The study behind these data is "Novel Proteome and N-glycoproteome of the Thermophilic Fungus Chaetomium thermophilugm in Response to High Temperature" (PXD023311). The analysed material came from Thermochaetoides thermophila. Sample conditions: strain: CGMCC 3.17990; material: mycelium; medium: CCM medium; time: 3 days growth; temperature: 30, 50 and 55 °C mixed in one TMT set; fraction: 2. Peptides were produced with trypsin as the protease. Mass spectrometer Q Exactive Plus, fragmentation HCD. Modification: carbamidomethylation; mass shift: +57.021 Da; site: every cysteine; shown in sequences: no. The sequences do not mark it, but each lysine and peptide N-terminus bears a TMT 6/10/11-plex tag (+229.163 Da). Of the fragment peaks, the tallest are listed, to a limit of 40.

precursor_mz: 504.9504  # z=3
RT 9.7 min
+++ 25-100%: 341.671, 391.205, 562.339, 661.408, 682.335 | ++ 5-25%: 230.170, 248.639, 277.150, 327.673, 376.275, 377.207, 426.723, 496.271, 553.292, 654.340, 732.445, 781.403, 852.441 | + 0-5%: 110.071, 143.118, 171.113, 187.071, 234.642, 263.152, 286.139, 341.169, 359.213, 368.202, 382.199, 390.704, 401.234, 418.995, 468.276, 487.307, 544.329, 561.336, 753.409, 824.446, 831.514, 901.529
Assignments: 376.275 is y1 +K | 562.339 is y3 +GE | 661.408 is y4 +V | 732.445 is y5 +A | 831.514 is y6 +V | 359.213 is b1 +E | 496.271 is b2 +H | 248.639 is b2++ | 553.292 is b3 +G | 277.150 is b3++ | 682.335 is b4 +E | 341.671 is b4++ | 781.403 is b5 +V | 391.205 is b5++ | 852.441 is b6 +A | 426.723 is b6++ | 487.307 is y2-H2O | 544.329 is y3-H2O | 382.199 is b5-H2O++ | 468.276 is a2 | 654.340 is a4 | 753.409 is a5 | 824.446 is a6 | 143.118 is internal-VA-CO | 171.113 is internal-VA | 187.071 is internal-GE | 286.139 is internal-GEV | 110.071 is Imm-H | 230.170 is tag ion
Match: EHGEVAVGEK
Probability correct: 99%
Modifications: only the fixed ones
Molecular formula: C60[13C]8H111N15[15N]2O21
Calculated monoisotopic mass: 1511.8350 Da
Precursor mass error: -3.7 ppm
Bond coverage: 8 of 9
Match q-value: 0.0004
Source protein: Ribosomal RNA-processing protein 43 (CTHT_0014300, G0S1P1)
Residues: 279-288
Neutral mass: 1511.829 Da